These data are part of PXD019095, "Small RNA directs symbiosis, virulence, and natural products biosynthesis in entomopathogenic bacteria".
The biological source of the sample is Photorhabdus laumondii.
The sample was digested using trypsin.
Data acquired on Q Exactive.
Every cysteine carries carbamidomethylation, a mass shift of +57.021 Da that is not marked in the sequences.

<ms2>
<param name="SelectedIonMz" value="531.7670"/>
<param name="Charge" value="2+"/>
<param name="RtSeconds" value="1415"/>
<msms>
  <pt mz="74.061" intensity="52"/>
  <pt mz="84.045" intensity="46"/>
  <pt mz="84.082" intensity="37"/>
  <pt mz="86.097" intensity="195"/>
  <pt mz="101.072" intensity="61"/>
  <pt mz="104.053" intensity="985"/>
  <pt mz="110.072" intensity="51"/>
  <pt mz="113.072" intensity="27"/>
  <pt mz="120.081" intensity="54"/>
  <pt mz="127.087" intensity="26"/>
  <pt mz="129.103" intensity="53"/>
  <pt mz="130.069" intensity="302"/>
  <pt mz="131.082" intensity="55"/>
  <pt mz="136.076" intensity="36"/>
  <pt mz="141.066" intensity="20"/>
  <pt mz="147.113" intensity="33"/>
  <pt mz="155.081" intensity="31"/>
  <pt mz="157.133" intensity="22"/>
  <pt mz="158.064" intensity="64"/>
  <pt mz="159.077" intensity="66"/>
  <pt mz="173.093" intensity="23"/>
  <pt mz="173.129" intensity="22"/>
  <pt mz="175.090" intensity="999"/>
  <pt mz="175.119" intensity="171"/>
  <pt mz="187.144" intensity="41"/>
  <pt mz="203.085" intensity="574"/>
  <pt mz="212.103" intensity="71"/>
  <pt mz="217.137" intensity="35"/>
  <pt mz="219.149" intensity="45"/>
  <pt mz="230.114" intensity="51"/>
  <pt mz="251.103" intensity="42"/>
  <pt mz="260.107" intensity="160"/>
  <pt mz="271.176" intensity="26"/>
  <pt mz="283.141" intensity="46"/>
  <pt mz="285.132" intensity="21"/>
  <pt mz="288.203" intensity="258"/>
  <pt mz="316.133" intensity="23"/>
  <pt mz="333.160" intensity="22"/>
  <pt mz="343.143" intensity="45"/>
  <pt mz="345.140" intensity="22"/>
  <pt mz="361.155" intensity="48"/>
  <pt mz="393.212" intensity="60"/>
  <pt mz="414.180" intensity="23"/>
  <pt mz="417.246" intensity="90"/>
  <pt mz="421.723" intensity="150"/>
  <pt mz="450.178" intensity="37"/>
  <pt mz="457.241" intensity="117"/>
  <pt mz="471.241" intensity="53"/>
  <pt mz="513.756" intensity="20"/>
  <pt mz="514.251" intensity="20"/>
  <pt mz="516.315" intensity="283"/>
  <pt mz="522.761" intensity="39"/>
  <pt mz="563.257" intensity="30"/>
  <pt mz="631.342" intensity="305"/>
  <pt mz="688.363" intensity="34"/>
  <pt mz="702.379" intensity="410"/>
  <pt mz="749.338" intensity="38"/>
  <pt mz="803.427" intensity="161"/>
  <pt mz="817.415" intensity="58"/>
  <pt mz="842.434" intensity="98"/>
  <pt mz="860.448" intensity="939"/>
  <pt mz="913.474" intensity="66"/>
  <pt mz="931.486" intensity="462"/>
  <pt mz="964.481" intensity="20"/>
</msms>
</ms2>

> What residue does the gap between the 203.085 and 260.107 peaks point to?
The gap comes to 57.022. The residue that fits is glycine (G), residue mass 57.021.

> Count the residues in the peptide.
Residues: 10.

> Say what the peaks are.
immonium T (74.061) | immonium E-18 (84.045) | immonium L/I (86.097) | immonium M (104.053) | int GT-28 (131.082) | int GT-18 (141.066) | int TA-18 (155.081) | int GT (159.077) | int TA (173.093) | a2 (175.090) | y1 (175.119) | b2 (203.085) | int AGT-18 (212.103) | int AGT (230.114) | b3 (260.107) | y2-17 (271.176) | y2 (288.203) | a4 (333.160) | b4-18 (343.143) | int GTAD (345.140) | b4 (361.155) | y7-18^2+ (393.212) | b5-18 (414.180) | y3 (417.246) | y8-18^2+ (421.723) | y9-18^2+ (457.241) | y4 (516.315) | prec-18^2+ (522.761) | y5 (631.342) | y6 (702.379) | y7 (803.427) | y8-18 (842.434) | y8 (860.448) | y9-18 (913.474) | y9 (931.486)

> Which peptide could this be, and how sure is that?
MAGTADVEIR (99%)

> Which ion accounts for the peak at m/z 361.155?
At m/z 361.155: b4, corresponding to the first 4 residues (MAGT), charge 1+.

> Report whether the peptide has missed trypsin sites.
No missed sites.